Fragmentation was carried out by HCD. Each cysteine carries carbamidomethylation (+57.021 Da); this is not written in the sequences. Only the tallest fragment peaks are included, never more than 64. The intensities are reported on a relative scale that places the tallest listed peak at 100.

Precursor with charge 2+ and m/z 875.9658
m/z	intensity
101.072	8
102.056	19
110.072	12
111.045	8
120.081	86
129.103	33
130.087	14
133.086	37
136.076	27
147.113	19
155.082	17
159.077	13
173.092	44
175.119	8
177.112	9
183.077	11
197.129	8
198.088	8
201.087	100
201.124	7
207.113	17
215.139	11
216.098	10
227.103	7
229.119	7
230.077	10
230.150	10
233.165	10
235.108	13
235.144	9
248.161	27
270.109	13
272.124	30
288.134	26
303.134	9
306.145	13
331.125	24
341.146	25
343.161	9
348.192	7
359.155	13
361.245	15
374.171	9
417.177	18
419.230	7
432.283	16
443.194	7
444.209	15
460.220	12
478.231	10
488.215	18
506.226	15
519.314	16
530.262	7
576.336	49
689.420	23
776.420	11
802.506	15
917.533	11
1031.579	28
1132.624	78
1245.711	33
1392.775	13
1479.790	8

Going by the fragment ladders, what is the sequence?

The neutral mass of the precursor (m/z 875.9658, 2+) is 1749.917 Da.

For the y series, read from the C-terminus and start from water plus a proton (19.018):
y1 147.113: +128.095 = K
y2 248.161: +101.048 = T
y3 361.245: +113.084 = L/I
y4 432.283: +71.038 = A
y5 519.314: +87.031 = S
y6 576.336: +57.022 = G
y7 689.420: +113.084 = L/I
y8 802.506: +113.086 = L/I
y9 917.533: +115.027 = D
y10 1031.579: +114.046 = N
y11 1132.624: +101.045 = T
y12 1245.711: +113.087 = L/I
y13 1392.775: +147.064 = F
What is left from the last y ion to MH+: 358.15 = a gap of unknown composition

Reading the b ions from the N-terminus, with a proton (1.007) as the start:
b2 201.087: +200.080 = a gap that could be A + E
b3 272.124: +71.037 = A
b4 359.155: +87.031 = S
b5 506.226: +147.071 = F

Combined: (200.080 Da)ASFLTNDLLGSALTK. These steps give only the mass of each gap. Read L as L or I.

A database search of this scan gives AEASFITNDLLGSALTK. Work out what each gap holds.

- AE: calculated 200.080, observed 200.080
Total: 1749.915 Da calculated, 1749.917 Da from the precursor.

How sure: near certain
Ion assignments:
102.06: imm E
120.08: imm F
129.10: y1-H2O
130.09: y1-NH3
147.11: y1
159.08: AS internal
173.09: a2
183.08: b2-H2O
197.13: IT-H2O internal
198.09: TN-H2O internal
201.09: b2
201.12: DL-CO internal
207.11: SF-CO internal
215.14: IT internal
216.10: TN internal
229.12: DL internal
230.08: ND internal
230.15: y2-H2O
235.11: SF internal
248.16: y2
272.12: b3
288.13: ASF-H2O internal
306.15: ASF internal
331.13: TND internal
341.15: b4-H2O
343.16: NDL internal
348.19: SFI internal
359.16: b4
361.25: y3
419.23: ASFI internal
432.28: y4
444.21: ITND internal
478.23: a5
488.22: b5-H2O
506.23: b5
519.31: y5
576.34: y6
689.42: y7
802.51: y8
917.53: y9
1031.58: y10
1132.62: y11
1245.71: y12
1392.78: y13